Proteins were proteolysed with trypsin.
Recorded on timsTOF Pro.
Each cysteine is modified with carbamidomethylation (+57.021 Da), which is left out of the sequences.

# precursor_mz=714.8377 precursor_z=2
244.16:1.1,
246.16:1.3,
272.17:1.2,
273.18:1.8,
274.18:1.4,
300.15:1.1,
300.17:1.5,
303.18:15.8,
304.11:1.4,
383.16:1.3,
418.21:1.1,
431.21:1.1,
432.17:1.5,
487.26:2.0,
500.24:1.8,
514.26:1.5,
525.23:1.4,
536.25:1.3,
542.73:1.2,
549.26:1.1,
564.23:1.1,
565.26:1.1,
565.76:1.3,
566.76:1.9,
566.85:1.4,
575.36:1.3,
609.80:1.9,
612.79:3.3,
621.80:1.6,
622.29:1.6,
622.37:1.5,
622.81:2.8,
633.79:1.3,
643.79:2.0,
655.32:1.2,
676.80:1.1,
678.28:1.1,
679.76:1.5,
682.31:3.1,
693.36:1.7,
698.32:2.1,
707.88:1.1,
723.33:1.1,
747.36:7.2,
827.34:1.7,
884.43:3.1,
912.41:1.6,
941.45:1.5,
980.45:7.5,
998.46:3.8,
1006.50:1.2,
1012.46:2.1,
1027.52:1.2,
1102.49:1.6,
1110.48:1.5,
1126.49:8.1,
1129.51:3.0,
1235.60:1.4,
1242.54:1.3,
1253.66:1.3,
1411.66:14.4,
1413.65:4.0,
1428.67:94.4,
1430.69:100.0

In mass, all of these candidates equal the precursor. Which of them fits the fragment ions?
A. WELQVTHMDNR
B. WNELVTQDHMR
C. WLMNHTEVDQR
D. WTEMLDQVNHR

C - WLMNHTEVDQR. Ion types: b and y; matched: 1 for A, 1 for B, 13 for C and 1 for D.

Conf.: almost certain
Fragment annotation:
- a2, 272.17
- b2, 300.17
- y2, 303.18
- y3, 418.21
- b3, 431.21
- y4-NH3, 500.24
- y9²⁺, 565.26
- y9²⁺ 13C, 565.76
- y10-H2O²⁺, 612.79
- y10²⁺, 621.80
- y10²⁺ 13C, 622.29
- b5, 682.31
- y6, 747.36
- y7, 884.43
- b7, 912.41
- y8-H2O, 980.45
- y8, 998.46
- b9, 1126.49
- y9, 1129.51
- prec, 1428.67